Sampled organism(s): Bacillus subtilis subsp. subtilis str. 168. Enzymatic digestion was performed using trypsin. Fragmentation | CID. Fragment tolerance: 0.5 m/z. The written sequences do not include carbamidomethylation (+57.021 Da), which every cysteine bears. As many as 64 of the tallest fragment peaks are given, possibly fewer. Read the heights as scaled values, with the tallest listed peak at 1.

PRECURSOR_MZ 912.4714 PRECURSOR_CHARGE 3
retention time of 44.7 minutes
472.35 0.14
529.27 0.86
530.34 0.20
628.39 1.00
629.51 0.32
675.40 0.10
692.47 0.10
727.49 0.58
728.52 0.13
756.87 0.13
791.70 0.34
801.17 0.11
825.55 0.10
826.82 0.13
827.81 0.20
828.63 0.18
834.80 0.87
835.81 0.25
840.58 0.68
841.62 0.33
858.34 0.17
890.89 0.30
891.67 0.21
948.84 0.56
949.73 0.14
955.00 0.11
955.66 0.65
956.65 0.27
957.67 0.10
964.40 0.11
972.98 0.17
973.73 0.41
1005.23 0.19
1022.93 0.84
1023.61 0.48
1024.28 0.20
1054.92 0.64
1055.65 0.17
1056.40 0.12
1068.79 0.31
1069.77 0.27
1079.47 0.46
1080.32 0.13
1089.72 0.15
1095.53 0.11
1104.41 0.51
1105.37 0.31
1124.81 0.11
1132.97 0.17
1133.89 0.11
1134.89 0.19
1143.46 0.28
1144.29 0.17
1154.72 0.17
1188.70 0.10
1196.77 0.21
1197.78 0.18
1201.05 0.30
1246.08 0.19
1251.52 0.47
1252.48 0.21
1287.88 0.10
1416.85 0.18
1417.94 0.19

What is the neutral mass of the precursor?
That works out to 2734.392 Da: (m/z − 1.00728) × 3.

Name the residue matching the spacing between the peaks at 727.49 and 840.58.
Observed 113.09, residue mass 113.08, matched to leucine or isoleucine (L/I).

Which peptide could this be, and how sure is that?
YATDQIVEYAKEKQIDLVVGPEAR
Match probability: 0.99

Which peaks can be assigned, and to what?
472.35 [y4], 529.27 [y5], 628.39 [y6], 727.49 [y7], 840.58 [y8], 955.66 [y9], 1068.79 [y10], 1196.77 [y11], 791.70 [y14++], 972.98 [y17++], 1022.93 [y18++], 1079.47 [y19++], 1143.46 [y20++], 1201.05 [y21++], 801.17 [y21+++], 1251.52 [y22++], 858.34 [y23+++], 692.47 [b6], 1154.72 [b10], 890.89 [b15++], 948.84 [b16++], 1005.23 [b17++], 1054.92 [b18++], 1104.41 [b19++], 1132.97 [b20++], 1246.08 [b22++], 675.40 [b6-NH3], 834.80 [b14++ or y22+++], 530.34 [y5 iso1], 629.51 [y6 iso1], 728.52 [y7 iso1], 841.62 [y8 iso1], 956.65 [y9 iso1], 1197.78 [y11 iso1]